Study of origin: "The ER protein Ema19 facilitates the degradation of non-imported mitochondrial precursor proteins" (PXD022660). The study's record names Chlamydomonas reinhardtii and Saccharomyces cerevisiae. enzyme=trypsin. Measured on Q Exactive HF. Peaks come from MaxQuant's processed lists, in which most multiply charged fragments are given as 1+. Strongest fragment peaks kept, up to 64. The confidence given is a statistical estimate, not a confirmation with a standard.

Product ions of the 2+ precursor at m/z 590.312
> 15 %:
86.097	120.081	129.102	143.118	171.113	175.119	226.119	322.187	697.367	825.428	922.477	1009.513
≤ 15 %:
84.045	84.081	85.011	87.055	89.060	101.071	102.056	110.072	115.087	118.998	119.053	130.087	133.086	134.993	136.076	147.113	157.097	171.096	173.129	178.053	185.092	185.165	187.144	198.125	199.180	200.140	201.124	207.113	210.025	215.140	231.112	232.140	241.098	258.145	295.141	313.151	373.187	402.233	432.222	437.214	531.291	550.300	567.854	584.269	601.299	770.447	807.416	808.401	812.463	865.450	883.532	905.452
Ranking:
1) GISPQFLDFR (high, 99%)
Formula: C55H82N14O15; Calculated monoisotopic mass: 1178.6084 Da; Share of listed intensity explained: 76%; Cleavages seen: 8 of 9; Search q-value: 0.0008; Taxon: Saccharomyces cerevisiae; Peptide ends: one end was not made by the enzyme; Order not shown by the fragments: G1-I2
Matched peaks: {"Imm-Q-17": 84.045, "Imm-L/I": 86.097, "Imm-Q": 101.071, "Imm-F": 120.081, "a2": 143.118, "internal SP-28": 157.097, "b2": 171.113, "internal IS-28": 173.129, "y1": 175.119, "internal SP": 185.092, "internal PQ-28": 198.125, "internal IS": 201.124, "internal PQ": 226.119, "b3": 258.145, "internal SPQ-18": 295.141, "internal SPQ": 313.151, "y2": 322.187, "internal PQF": 373.187, "y3": 437.214, "y4": 550.300, "internal PQFLD": 601.299, "y5": 697.367, "y6-18": 807.416, "y6-17": 808.401, "y6": 825.428, "y7-17": 905.452, "y7": 922.477, "y8": 1009.513}